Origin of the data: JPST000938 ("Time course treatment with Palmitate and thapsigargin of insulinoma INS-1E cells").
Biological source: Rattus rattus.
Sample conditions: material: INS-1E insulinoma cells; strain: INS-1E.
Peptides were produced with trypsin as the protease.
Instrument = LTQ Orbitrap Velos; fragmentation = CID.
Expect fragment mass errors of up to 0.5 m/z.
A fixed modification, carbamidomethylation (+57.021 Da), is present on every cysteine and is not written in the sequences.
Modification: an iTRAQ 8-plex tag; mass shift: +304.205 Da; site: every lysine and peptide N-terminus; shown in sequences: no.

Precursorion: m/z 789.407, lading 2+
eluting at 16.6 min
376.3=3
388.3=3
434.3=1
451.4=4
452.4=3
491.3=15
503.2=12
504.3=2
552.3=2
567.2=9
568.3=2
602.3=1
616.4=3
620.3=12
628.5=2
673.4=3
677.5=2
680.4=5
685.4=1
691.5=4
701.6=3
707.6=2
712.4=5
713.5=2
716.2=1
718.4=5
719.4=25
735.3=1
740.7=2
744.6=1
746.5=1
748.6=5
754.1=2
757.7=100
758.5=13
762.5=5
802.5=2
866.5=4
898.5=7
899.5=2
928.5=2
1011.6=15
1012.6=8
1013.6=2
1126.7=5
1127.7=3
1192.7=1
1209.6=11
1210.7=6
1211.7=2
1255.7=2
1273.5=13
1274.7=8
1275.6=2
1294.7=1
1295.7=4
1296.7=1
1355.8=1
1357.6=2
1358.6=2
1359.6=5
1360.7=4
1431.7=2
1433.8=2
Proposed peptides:
- M(ox)DLGECTK, 0.99
Formula: C51[13C]14H112N16[15N]2O22S2 | Share of listed intensity explained: 25% | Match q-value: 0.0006 | Neutral mass: 1576.799 Da
Marked peaks: y_1 451.4; b_2 567.2; b_2 M+1 568.3; b_3 680.4; y_3 712.4; y_3 M+1 713.5; b_4-H2O 719.4; b_5 866.5; y_5 898.5; y_5 M+1 899.5; y_6 1011.6; y_6 M+1 1012.6; y_7 1126.7; y_7 M+1 1127.7